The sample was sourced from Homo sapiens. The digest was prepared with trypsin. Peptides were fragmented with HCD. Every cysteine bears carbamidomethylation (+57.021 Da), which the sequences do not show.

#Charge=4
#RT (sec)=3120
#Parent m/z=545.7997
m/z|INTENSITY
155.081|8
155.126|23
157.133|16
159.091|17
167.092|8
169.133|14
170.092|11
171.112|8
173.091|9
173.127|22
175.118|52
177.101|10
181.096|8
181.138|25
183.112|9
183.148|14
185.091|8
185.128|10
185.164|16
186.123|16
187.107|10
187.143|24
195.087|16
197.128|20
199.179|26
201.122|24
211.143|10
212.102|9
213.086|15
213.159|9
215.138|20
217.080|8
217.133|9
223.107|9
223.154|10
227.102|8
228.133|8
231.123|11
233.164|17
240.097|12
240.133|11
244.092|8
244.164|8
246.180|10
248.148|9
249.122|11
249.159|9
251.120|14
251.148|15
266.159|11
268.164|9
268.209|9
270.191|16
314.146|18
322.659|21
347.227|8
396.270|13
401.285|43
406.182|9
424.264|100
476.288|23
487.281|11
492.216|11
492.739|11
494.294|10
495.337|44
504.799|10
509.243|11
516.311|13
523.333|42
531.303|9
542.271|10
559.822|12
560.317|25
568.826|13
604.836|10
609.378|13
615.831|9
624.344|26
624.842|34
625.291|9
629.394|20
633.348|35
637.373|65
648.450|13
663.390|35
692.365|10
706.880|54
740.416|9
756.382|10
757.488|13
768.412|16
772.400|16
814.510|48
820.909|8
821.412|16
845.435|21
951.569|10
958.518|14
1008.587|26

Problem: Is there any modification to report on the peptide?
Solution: Modifications to report: none.

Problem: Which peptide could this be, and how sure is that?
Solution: RLPGVNMFEQGHGKLDLLR
Certainty: 99%

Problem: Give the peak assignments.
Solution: 155.081 internal-PG | 167.092 internal-GH-CO | 175.118 y1 | 183.148 internal-LP-CO | 186.123 internal-GK | 195.087 internal-GH | 211.143 internal-LP | 268.164 internal-LPG | 270.191 b2 | 396.270 a4 | 401.285 y3 | 424.264 b4 | 476.288 y8^2 | 495.337 a5 | 504.799 y9^2 | 516.311 y4 | 523.333 b5 | 559.822 y10-H2O^2 | 560.317 y10-NH3^2 | 568.826 y10^2 | 609.378 a6 | 624.344 y11-H2O^2 | 624.842 y11-H2O^2 M+1 | 629.394 y5 | 633.348 y11^2 | 637.373 b6 | 706.880 y12^2 | 740.416 a7 | 757.488 y6 | 768.412 b7 | 772.400 y13^2 | 814.510 y7 | 820.909 y14-NH3^2 | 821.412 y14-NH3^2 M+1 | 951.569 y8 | 1008.587 y9

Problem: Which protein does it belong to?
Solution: Membrane-bound transcription factor site-1 protease (MBTPS1, Q14703), residues 452 to 470.

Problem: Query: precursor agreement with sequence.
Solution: The error is +0.6 ppm, given a calculated m/z of 545.7994.